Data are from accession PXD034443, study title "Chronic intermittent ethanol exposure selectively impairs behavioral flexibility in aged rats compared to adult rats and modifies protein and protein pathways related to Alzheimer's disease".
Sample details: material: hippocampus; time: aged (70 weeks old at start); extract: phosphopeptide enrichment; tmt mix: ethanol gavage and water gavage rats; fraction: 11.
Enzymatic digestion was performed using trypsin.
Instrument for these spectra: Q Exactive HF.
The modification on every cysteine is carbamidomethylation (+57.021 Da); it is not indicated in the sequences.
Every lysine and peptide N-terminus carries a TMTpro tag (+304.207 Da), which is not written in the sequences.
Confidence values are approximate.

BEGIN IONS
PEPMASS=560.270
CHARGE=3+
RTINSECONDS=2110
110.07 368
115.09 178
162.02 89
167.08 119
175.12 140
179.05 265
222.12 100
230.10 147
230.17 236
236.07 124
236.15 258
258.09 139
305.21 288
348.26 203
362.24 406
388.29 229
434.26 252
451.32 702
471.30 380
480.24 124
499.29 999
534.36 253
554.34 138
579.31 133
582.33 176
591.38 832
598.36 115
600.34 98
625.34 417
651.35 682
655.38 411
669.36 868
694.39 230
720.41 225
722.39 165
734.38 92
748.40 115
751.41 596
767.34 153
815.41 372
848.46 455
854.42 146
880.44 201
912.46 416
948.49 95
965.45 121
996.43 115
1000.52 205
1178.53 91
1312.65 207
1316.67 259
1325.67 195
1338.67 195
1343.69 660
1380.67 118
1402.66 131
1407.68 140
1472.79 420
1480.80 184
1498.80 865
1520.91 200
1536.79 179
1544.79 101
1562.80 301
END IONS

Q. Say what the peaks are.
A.
451.32	y1
598.36	y2
655.38	y3
815.41	y4
912.46	y5
362.24	b1
499.29	b2
600.34	b3
767.34	b4
534.36	y2-CH4SO
591.38	y3-CH4SO
751.41	y4-CH4SO
848.46	y5-CH4SO
582.33	b3-H2O
669.36	b4-H3PO4
471.30	a2
110.07	H immonium
305.21	tag ion

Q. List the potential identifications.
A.
  GHTS(+79.97)PCGM(+15.99)K | confident

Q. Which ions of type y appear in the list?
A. y1, y2, y3, y4 and y5.

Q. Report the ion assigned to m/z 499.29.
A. m/z 499.29 = b2; the first 2 residues (GH), charge 1+.